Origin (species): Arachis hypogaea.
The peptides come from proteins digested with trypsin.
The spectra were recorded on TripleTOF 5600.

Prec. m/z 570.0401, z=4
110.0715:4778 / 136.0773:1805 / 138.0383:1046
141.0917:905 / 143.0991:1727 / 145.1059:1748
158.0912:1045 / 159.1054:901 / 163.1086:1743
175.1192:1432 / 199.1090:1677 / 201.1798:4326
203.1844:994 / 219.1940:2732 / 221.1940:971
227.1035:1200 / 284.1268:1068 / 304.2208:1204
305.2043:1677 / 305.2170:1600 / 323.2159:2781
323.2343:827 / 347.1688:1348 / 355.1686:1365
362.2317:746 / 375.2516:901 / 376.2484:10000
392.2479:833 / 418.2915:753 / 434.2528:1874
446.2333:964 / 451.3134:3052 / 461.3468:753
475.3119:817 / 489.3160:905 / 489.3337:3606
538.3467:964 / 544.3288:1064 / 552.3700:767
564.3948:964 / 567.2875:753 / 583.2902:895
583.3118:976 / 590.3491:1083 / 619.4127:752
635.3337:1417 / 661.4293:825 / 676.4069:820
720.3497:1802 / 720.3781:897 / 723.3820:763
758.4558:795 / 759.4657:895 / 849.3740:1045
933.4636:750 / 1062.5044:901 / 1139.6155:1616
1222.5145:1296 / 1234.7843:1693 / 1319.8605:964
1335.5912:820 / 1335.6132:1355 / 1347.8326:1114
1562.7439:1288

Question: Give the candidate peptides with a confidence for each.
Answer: [iTRAQ8plex]-AIPEGAVIC[Carbamidomethyl]NVEHHVGDR 99%

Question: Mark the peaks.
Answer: 175.1192 [y1], 347.1688 [y3], 446.2333 [y4], 583.2902 [y5], 720.3497 [y6], 1062.5044 [y9], 1222.5145 [y10], 1335.6132 [y11], 1562.7439 [y14], 376.2484 [b1], 489.3337 [b2], 158.0912 [y1-NH3], 284.1268 [int PEG], 110.0715 [imm H]

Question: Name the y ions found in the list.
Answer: y1, y3, y4, y5, y6, y9, y10, y11 and y14.

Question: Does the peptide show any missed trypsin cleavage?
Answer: Zero.